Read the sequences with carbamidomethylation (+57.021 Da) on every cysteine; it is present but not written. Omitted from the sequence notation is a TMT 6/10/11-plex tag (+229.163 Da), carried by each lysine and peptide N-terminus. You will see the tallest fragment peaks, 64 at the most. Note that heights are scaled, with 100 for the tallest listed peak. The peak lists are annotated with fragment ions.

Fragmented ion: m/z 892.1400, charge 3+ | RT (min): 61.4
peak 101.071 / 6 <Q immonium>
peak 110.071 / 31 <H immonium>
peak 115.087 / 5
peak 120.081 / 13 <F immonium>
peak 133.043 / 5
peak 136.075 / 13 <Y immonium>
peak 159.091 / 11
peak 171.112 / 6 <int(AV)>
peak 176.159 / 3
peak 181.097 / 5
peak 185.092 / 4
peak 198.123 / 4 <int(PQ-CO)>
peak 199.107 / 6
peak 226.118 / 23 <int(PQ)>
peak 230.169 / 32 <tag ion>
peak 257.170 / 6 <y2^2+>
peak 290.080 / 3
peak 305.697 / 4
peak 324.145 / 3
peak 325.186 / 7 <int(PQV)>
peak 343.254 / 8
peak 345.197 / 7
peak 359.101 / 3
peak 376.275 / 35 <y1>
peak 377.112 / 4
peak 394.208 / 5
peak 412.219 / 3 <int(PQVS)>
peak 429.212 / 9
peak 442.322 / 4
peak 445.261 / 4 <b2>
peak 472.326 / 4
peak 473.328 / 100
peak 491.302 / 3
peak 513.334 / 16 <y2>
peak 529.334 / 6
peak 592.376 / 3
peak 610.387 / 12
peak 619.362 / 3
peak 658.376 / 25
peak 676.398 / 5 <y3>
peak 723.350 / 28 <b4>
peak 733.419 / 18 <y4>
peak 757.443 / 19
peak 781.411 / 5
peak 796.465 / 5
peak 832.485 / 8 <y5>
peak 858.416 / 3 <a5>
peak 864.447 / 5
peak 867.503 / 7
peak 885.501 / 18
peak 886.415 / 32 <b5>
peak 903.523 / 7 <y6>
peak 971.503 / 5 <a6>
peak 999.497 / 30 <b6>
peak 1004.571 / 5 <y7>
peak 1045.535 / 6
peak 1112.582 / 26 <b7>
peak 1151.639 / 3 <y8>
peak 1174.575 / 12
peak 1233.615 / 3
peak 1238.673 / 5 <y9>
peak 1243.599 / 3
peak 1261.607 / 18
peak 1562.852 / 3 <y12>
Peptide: SQYDYILPQVSFTAVGYHK
ID confidence: 0.90
Other contenders: none close
Elemental formula: C120[13C]8H190N26[15N]2O34
Calculated monoisotopic mass: 2673.4208 Da
Intensity explained: 52%
Cleavages seen: 14 of 18
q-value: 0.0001
Observed mass: 2673.398 Da

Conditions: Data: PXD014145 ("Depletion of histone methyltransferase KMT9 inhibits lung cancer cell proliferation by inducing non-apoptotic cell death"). Material from Homo sapiens was analysed. The sample: strain: A549; material: cells; time: 3 days after transfection; medium: DMEM with 10% fetal calf serum; mixed conditions: siControl and siKMT9alpha knock-down, 4 replicates each. enzyme=trypsin. Fragmentation: HCD; instrument: Q Exactive.